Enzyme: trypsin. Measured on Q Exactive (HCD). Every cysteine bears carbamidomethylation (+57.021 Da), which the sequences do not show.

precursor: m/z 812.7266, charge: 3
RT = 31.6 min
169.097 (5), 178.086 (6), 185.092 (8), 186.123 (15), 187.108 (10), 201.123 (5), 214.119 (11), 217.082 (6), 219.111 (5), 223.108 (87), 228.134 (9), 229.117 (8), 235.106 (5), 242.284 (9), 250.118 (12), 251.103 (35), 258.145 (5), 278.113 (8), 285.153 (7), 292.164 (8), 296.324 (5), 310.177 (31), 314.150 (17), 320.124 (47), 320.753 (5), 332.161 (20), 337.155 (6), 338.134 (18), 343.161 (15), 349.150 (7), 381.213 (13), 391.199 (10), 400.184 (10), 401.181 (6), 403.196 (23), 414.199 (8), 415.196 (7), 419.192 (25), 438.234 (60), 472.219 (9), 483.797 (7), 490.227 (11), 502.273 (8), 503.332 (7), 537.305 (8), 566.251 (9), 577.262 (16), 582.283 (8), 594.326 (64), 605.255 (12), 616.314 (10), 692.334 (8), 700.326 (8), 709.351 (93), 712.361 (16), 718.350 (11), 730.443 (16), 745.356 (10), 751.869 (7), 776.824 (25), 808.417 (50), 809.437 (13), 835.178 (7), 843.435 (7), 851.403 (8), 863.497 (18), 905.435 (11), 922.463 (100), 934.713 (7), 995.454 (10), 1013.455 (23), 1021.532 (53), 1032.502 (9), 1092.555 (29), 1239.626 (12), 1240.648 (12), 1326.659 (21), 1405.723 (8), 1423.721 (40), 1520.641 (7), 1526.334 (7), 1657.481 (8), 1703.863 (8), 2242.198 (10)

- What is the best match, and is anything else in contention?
  SYSVADLNYPSFAVNVDGVGAYK, probability 99%

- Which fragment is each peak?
  310.177: y2; 381.213: y3; 438.234: y4; 537.305: y5; 594.326: y6; 709.351: y7; 808.417: y8; 922.463: y9; 1021.532: y10; 1092.555: y11; 1239.626: y12; 1326.659: y13; 1423.721: y14; 712.361: y14++; 251.103: b2; 338.134: b3; 1013.455: b9; 292.164: y2-H2O; 905.435: y9-NH3; 1405.723: y14-H2O; 320.124: b3-H2O; 419.192: b4-H2O; 490.227: b5-H2O; 605.255: b6-H2O; 995.454: b9-H2O; 223.108: a2; 169.097: internal SV-H2O; 185.092: internal PS; 186.123: internal VN-CO; 187.108: internal SV; 201.123: internal DL-CO; 214.119: internal VN; 219.111: internal FA; 228.134: internal LN; 229.117: internal DL; 235.106: internal SF; 250.118: internal NY-CO; 258.145: internal SVA; 278.113: internal NY; 285.153: internal AVN; 314.150: internal PSF-H2O; 332.161: internal PSF; 343.161: internal DLN; 391.199: internal LNY; 403.196: internal PSFA; 414.199: internal ADLN

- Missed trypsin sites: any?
  Count: 0.

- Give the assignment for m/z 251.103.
  Peak m/z 251.103 -> b2: the first 2 residues (SY), charge 1+.

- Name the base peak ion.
  m/z 922.463 is labelled y9, which refers to the last 9 residues (NVDGVGAYK), charge 1+.